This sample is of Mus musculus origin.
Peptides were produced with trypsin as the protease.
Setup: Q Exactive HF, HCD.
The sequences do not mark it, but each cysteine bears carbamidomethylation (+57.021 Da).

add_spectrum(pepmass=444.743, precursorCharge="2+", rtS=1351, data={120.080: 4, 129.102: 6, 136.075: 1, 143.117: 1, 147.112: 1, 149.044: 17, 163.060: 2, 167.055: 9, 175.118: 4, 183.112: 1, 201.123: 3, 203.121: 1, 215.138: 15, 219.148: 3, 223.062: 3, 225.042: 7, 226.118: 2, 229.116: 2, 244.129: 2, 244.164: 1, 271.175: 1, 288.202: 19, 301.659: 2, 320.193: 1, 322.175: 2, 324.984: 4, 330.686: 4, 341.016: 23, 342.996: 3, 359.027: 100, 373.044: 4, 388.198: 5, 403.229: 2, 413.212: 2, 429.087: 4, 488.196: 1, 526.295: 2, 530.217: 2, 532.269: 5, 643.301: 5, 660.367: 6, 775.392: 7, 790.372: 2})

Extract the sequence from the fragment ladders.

The 2+ precursor ion, m/z 444.743, has neutral mass 887.471 Da.

y fragments, read from the C-terminus, starting with one water and one proton (19.018):
y1 175.118: +156.100 = R
y2 288.202: +113.084 = L/I
y3 403.229: +115.027 = D
y4 532.269: +129.040 = E
y5 660.367: +128.098 = K
y6 775.392: +115.025 = D
From the last y ion up to MH+: 113.09 = L/I

The match is the peptide IDKEDLR. Its calculated mass is 887.471 Da. Telling L from I takes more than these masses.

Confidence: 99%
Assigned peaks:
y1	175.118
a2	201.123
b2	229.116
y2-17	271.175
y2	288.202
y5-17^2+	322.175
y5^2+	330.686
y6^2+	388.198
y3	403.229
int DKED	488.196
y4	532.269
y5	660.367
y6	775.392